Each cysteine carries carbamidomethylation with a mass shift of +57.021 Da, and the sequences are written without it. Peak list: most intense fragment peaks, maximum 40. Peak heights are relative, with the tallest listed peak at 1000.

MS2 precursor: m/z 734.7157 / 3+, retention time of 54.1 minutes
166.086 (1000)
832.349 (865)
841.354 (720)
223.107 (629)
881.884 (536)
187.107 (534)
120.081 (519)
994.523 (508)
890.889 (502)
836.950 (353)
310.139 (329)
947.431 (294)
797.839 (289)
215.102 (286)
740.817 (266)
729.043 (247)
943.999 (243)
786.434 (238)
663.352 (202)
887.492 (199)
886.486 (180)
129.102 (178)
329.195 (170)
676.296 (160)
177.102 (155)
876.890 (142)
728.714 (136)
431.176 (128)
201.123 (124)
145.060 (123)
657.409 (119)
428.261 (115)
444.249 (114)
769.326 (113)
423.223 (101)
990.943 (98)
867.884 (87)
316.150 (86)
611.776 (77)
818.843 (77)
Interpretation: DVTDVTGDRGVTVTETKVPGR
Match confidence: very likely, 90%
Chemical formula: C91H156N28O35; Monoisotopic mass: 2201.1288 Da; Error: -1.6 ppm; Intensity explained: 32%; Bonds covered: 8 of 20; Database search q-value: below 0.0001
Annotated peaks:
a2: 187.107
y19++: 994.523
y16++: 836.950
b2: 215.102
p-NH3+++: 729.043
y18++: 943.999
y19+++: 663.352
y8: 887.492
y17++: 886.486
y3: 329.195
p-H2O+++: 728.714
b4: 431.176
y6: 657.409
y4: 428.261
y8++: 444.249
b3: 316.150

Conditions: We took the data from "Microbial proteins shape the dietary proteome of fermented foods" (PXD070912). Experimental condition: material: tempeh; extract: SDS lysate, S-Trap tryptic peptides. Digestion: trypsin. Fragmentation by HCD; spectra measured on Orbitrap Exploris 480.